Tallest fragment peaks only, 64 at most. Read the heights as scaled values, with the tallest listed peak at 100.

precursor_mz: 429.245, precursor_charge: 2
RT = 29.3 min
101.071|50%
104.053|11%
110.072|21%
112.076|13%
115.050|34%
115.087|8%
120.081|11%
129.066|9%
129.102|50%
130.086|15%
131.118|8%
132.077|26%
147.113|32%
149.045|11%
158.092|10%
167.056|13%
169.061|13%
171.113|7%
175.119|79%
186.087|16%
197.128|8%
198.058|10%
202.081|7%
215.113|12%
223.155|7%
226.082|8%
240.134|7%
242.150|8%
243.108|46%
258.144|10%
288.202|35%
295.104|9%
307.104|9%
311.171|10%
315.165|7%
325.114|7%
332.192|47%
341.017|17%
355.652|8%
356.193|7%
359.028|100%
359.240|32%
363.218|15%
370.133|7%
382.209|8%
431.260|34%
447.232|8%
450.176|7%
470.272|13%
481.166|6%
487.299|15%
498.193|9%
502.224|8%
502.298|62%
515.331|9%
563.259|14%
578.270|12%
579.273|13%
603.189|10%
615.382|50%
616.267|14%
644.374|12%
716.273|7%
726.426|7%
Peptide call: GGQLAVGQK
Estimated confidence: 99%
Matched intensity: 39%; From protein: Antigen peptide transporter 2 (Tap2, P36371); Neutral mass: 856.475 Da
Ions assigned:
immonium Q 101.07
b2 115.05
y1-H2O 129.10
y1-NH3 130.09
y1 147.11
a3 215.11
b3-NH3 226.08
b3 243.11
y2-NH3 258.14
y3-NH3 315.17
y3 332.19
b4 356.19
y4 431.26
y5 502.30
y6 615.38

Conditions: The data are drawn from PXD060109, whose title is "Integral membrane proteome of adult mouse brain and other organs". Sample source (organism): Mus musculus. Conditions of this sample: genotype: wild type; material: spleen; extract: integral membrane fraction (carbonate-extracted); time: adult. The proteins were cleaved with trypsin.